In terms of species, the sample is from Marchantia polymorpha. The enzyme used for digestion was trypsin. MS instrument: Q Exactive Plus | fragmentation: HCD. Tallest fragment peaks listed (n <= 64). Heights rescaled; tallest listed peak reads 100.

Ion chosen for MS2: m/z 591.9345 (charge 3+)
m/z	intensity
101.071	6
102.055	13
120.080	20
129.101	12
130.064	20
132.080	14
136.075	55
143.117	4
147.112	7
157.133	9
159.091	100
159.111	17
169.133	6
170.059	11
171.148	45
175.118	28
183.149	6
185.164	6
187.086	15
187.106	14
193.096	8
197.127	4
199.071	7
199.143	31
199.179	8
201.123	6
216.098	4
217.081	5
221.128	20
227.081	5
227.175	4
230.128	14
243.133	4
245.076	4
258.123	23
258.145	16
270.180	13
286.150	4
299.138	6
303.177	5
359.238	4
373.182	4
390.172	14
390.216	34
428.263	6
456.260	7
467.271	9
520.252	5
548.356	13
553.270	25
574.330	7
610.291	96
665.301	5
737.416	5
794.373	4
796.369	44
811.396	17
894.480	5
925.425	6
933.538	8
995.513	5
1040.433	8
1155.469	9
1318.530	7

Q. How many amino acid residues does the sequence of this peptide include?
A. Number of residues: 14.

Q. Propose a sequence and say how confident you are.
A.
* VVAWYDN(+0.98)EWGYSQR | 98%

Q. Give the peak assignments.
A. 159.091 W immonium, 610.291 y5, 136.075 Y immonium, 171.148 a2, 796.369 y6, 199.143 b2, 175.118 y1, 553.270 y4, 258.123 int. AW, 390.172 y6-NH3²⁺, 230.128 int. AW-CO, 270.180 b3, 102.055 E immonium, 1155.469 y9, 1040.433 y8, 456.260 b4, 1318.530 y10, 101.071 Q immonium, 428.263 a4, 925.425 y7, 303.177 y2, 217.081 int. N(+0.98)E-CO, 520.252 int. VAWY, 373.182 y3-NH3, 286.150 y2-NH3, 216.098 int. SQ, 245.076 int. N(+0.98)E

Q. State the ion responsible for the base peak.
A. The peak at m/z 159.091 is the ion W immonium, which here means the immonium ion of tryptophan.

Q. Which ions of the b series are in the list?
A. b2, b3 and b4.

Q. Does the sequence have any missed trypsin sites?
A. No missed cleavages.

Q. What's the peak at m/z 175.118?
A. The peak at m/z 175.118 is the ion y1, which here means the last residue (R), charge 1+.